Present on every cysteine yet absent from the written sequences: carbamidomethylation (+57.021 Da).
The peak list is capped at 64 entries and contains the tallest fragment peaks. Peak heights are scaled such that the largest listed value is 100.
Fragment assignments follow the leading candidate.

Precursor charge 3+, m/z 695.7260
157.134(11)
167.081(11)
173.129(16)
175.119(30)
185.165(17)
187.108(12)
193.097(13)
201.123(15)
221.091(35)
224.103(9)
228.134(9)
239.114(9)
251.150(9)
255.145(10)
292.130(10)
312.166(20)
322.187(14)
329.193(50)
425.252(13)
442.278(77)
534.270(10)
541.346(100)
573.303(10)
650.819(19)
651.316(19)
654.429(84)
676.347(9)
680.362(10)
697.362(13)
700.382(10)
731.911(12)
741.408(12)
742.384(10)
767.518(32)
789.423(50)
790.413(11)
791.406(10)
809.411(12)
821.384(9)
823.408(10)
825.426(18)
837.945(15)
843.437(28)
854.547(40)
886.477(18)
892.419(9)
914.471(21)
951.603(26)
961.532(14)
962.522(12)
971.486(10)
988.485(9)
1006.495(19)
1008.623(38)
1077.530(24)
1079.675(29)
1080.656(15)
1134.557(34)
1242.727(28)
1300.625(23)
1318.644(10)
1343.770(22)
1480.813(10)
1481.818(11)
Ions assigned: {"y1": 175.119, "y3": 329.193, "y4": 442.278, "y5": 541.346, "y6": 654.429, "y7": 767.518, "y8": 854.547, "y9": 951.603, "y10": 1008.623, "y11": 1079.675, "y12": 1242.727, "y13": 1343.770, "y14": 1480.813, "y19++": 961.532, "b2": 221.091, "b3": 292.130, "b7": 742.384, "b8": 843.437, "b9": 1006.495, "b10": 1077.530, "b11": 1134.557, "b13": 1318.644, "y2-NH3": 255.145, "y3-NH3": 312.166, "y4-NH3": 425.252, "y14-H2O++": 731.911, "b8-H2O": 825.426, "b9-H2O": 988.485, "b13-H2O": 1300.625, "b13-H2O++": 650.819, "a2": 193.097, "int(SL-CO)": 173.129, "int(SL)": 201.123, "int(HT)": 239.114, "int(LH)": 251.150, "b13-H2O++ isotope": 651.316, "y14 isotope": 1481.818}
Match: YGASLLHTYAGPSLLVLGPR
How sure: firm
Elemental formula: C97H153N25O26 | Theoretical neutral mass: 2084.1419 Da | Precursor mass error: +6.9 ppm | Intensity explained: 73% | Cleavages seen: 16 of 19 | From protein: Unconventional myosin-XVIIIa (MYO18A, Q92614) | Position in protein: 429-448 | Taxon: Homo sapiens | Precursor neutral mass: 2084.156 Da

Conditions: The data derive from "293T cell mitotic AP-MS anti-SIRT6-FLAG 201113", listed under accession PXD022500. Sampled organism(s): Homo sapiens. Sample details: strain: HEK293T; material: cells; treatment: paclitaxel (mitotic arrest); time: mitosis; medium: DMEM with 10% fetal bovine serum; extract: anti-FLAG immunoprecipitation, in-gel digest. Digestion was done with trypsin. Tandem mass spectra were obtained on Q Exactive HF by means of HCD fragmentation.